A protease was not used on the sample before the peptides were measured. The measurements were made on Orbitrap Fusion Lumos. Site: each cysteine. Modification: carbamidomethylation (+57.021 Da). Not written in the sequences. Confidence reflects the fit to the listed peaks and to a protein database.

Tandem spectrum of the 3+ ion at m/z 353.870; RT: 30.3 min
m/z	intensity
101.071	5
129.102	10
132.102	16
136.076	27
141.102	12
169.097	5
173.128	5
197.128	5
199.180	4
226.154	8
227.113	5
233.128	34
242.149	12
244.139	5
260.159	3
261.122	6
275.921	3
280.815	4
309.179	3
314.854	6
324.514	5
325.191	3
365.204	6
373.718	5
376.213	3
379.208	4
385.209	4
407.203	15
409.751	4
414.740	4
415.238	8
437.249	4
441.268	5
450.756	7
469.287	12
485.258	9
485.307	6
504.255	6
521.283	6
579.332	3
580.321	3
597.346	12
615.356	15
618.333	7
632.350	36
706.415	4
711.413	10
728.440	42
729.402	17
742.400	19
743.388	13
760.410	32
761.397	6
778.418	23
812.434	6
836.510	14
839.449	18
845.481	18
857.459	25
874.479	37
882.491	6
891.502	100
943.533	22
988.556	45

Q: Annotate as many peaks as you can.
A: 132.10 (y1), 260.16 (y2), 485.31 (y4), 728.44 (y6), 891.50 (y7), 988.56 (y8), 169.10 (b2), 242.15 (y2-H2O), 711.41 (y6-NH3), 874.48 (y7-NH3), 437.25 (y7-H2O^2), 141.10 (a2), 407.20 (int. YSR), 469.29 (int. SRPK), 504.26 (int. PYSR), 729.40 (int. PYSRPK), 101.07 (imm Q), 136.08 (imm Y)

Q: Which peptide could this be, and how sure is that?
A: APYSRPKQL
How sure: 99%

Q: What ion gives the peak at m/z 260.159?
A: The ion at m/z 260.159 is y2, corresponding to the last 2 residues (QL), charge 1+.

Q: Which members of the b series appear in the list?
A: b2.

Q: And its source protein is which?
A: THO complex subunit 4 (ALYREF, Q86V81), residues 75 to 83.

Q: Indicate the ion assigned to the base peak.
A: For m/z 891.502, the assignment is y7: the last 7 residues (YSRPKQL), charge 1+.